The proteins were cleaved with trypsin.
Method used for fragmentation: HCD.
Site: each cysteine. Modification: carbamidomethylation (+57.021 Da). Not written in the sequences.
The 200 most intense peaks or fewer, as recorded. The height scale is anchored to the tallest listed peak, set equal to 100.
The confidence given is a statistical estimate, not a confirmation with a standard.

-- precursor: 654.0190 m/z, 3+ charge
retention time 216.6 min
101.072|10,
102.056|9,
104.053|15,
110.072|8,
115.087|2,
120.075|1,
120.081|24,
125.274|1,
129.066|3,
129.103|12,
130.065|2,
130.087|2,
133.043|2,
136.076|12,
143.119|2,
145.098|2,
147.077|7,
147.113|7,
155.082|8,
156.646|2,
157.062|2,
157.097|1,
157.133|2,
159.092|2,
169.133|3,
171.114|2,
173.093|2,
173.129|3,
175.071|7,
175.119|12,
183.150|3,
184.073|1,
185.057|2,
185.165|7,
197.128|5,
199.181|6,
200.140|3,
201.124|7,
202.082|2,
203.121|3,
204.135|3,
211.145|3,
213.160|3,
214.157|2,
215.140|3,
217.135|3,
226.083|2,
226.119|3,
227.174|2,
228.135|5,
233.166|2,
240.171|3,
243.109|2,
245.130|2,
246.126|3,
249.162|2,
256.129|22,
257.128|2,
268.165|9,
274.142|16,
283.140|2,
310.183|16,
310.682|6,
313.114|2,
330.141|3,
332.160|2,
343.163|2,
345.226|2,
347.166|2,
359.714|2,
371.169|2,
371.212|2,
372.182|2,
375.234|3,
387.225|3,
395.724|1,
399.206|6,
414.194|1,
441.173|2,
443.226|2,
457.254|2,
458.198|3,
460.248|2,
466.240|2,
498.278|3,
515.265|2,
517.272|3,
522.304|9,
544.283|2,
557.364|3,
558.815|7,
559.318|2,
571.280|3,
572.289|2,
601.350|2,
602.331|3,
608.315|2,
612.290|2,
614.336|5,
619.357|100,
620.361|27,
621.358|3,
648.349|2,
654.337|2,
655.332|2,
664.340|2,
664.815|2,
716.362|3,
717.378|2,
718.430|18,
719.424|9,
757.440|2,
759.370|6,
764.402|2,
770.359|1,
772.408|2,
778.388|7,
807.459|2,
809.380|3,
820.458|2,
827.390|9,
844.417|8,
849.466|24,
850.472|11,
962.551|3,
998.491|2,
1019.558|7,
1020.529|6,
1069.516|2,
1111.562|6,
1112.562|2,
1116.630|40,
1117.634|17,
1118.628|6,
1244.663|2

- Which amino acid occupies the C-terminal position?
  R, that is, arginine.

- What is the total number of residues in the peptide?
  18 residues.

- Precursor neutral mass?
  1959.035 Da, found by subtracting 1.00728 from the m/z and multiplying the difference by 3.

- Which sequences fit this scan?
  SSVLSNQQPGLMVPFSLR [confident]

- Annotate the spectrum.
  101.072 is immonium Q | 104.053 is immonium M | 120.081 is immonium F | 143.119 is internal GL-CO | 147.077 is a2 | 155.082 is internal PG | 157.062 is b2-H2O | 169.133 is internal VP-CO | 171.114 is internal GL | 173.129 is internal LS-CO | 175.071 is b2 | 175.119 is y1 | 184.073 is internal SN-H2O | 185.165 is internal VL-CO | 197.128 is internal VP | 201.124 is internal LS | 202.082 is internal SN | 213.160 is internal VL | 226.119 is internal QP | 243.109 is internal NQ | 245.130 is internal LM | 256.129 is b3-H2O | 268.165 is internal PGL | 274.142 is b3 | 283.140 is internal QPG | 310.183 is y5++ | 310.682 is y5++ isotope | 330.141 is internal SNQ | 332.160 is internal PFS | 359.714 is y6++ | 371.169 is internal NQQ | 375.234 is y3 | 387.225 is b4 | 399.206 is internal PGLM | 443.226 is internal LSNQ | 458.198 is internal SNQQ | 498.278 is internal PGLMV | 522.304 is y4 | 558.815 is y10++ | 559.318 is y10++ isotope | 571.280 is b6-NH3 | 601.350 is y5-H2O | 602.331 is y5-NH3 | 614.336 is y11-NH3++ | 619.357 is y5 | 620.361 is y5 isotope | 648.349 is parent-NH3+++ | 716.362 is b7 | 718.430 is y6 | 827.390 is b8-NH3 | 844.417 is b8 | 849.466 is y7 | 850.472 is y7 isotope | 962.551 is y8 | 998.491 is b10 | 1111.562 is b11 | 1112.562 is b11 isotope | 1116.630 is y10 | 1117.634 is y10 isotope | 1118.628 is y10 2nd isotope

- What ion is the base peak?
  Peak at m/z 619.357, assigned y5: the last 5 residues (PFSLR), charge 1+.

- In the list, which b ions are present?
  b2, b3, b4, b7, b8, b10 and b11.

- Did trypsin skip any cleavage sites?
  It has none.